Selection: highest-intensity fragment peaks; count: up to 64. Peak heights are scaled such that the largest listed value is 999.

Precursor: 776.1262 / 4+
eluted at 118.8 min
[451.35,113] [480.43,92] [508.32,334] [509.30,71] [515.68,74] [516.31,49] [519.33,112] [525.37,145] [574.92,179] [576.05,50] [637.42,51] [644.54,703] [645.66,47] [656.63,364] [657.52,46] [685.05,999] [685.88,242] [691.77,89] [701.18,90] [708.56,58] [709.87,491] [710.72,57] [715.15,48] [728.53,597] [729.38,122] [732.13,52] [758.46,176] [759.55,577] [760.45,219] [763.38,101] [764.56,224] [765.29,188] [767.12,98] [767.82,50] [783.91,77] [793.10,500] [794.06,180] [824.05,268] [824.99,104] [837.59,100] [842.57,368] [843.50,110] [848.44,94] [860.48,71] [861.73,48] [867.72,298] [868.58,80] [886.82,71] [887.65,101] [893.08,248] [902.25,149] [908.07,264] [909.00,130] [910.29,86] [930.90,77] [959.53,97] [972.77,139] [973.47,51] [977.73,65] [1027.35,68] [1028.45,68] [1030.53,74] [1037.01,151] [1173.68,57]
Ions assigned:
mz,ion
451.35,y1
519.33,b2
525.37,y6^2+
574.92,y7^2+
644.54,b9^2+
656.63,y8^2+
685.05,y9^2+
709.87,b10^2+
728.53,y10^2+
759.55,b11^2+
783.91,y11-H2O^2+
793.10,y11^2+
824.05,b12^2+
842.57,y12^2+
860.48,b5
867.72,b13^2+
908.07,y13^2+
959.53,b6
972.77,y14^2+
977.73,b15^2+
1030.53,b7
Sequence: [TMTpro]-DVPEDVAQEMVESGYVC[Carbamidomethyl]EGDHK[TMTpro]
Confidence in the match: 99%
Other candidates: none found
Modified residues: a TMTpro tag on the N-terminus, carbamidomethylation on C17 and a TMTpro tag on K22 | Formula: C119[13C]14H207N29[15N]4O47S2 | Theoretical neutral mass: 3100.4615 Da | Error: +4.6 ppm | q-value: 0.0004 | From protein: Serine/threonine-protein kinase WNK1 (WNK1, Q9H4A3) | Organism: Homo sapiens | Precursor neutral mass: 3100.476 Da | Order taken from the database: D1-V2, P3-D5, C17-H21

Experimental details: Source organism: Homo sapiens. Biotin labeling (500 µM, 1 h), streptavidin pulldown, on-bead trypsin digestion, TMT10plex labeling, high-pH reversed-phase fractionation into 8 fractions; nano-LC C18 on Orbitrap Fusion with multinotch SPS-MS3; Proteome Discoverer 2.4. Recorded for this sample: strain: HEK293A; material: cells; extract: streptavidin pulldown of biotinylated proteins; multiplexed conditions: Galphaq(Q209L)-TurboID, Galphaq(wild type)-TurboID, TurboID-CaaX control. enzyme=trypsin. MS instrument: Orbitrap Fusion | fragmentation: CID. Fragment m/z values are accurate only to about 0.5.